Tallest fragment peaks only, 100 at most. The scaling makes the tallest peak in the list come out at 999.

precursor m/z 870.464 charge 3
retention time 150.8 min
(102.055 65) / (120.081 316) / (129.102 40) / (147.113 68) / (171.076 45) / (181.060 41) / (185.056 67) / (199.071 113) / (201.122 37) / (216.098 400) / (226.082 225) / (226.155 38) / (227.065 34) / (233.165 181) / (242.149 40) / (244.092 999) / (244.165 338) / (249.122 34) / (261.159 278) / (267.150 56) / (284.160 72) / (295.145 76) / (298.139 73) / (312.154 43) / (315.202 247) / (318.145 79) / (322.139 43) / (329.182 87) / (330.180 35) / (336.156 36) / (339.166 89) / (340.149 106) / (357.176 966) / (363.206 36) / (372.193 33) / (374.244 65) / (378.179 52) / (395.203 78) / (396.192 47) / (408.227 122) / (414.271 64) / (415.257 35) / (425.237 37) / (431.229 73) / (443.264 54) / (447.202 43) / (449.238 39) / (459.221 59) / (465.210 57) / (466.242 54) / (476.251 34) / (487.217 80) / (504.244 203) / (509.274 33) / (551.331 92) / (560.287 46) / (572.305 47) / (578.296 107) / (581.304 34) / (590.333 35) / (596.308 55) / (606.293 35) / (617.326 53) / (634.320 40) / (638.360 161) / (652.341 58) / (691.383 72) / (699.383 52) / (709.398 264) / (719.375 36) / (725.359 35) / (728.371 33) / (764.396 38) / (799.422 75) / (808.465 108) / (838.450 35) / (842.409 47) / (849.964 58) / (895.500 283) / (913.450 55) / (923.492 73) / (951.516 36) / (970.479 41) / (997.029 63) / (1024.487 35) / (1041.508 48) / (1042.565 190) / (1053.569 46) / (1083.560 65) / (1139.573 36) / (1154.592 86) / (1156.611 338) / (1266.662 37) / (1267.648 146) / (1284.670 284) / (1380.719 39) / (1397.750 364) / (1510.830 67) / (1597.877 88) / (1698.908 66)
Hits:
  NELFLFFTSILQNFSVASHVAPK | 99%
PTMs: none
Molecular formula: C124H185N29O33
Calculated monoisotopic mass: 2608.3690 Da
Matched intensity: 81%
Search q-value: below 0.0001
Taxon: Mus musculus
What each peak is: 244.09: b2, 357.18: b3, 216.10: a2, 1397.75: y13, 1156.61: y11, 244.17: y2, 120.08: immonium F, 1284.67: y12, 895.50: y9, 261.16: int. LF, 709.40: y7, 315.20: y3, 226.08: b2-H2O, 504.24: b4, 1042.57: y10, 233.17: int. LF-CO, 638.36: y6, 1267.65: y12-NH3, 408.23: int. FLF, 808.47: y8, 340.15: b3-NH3, 551.33: y5, 339.17: b3-H2O, 1597.88: y15, 329.18: a3, 487.22: b4-NH3, 318.15: int. FTS-H2O, 395.20: int. VASH, 295.15: int. FF, 923.49: y17(2+), 691.38: y7-H2O, 147.11: y1, 1510.83: y14, 1698.91: y16, 374.24: int. LFL, 102.06: immonium E, 414.27: y4, 997.03: y18(2+), 849.96: y16(2+), 267.15: int. FF-CO, 617.33: b5, 699.38: y13(2+), 378.18: int. FFT-H2O, 396.19: int. FFT, 1053.57: y19(2+), 242.15: int. LQ, 634.32: y12-NH3(2+), 129.10: y1-H2O, 449.24: int. FTSI, 1380.72: y13-NH3, 226.16: y2-H2O, 764.40: b6, 201.12: int. SI, 1266.66: y12-H2O, 1139.57: y11-NH3, 336.16: int. FTS, 415.26: int. TSIL, 227.07: b2-NH3, 476.25: a4, 249.12: int. FT, 509.27: int. LFFT

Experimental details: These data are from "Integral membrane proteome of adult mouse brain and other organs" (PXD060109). The sample was obtained from Mus musculus. Experimental condition: genotype: wild type; material: intestine; extract: integral membrane fraction (carbonate-extracted); time: adult. Cleaved with trypsin.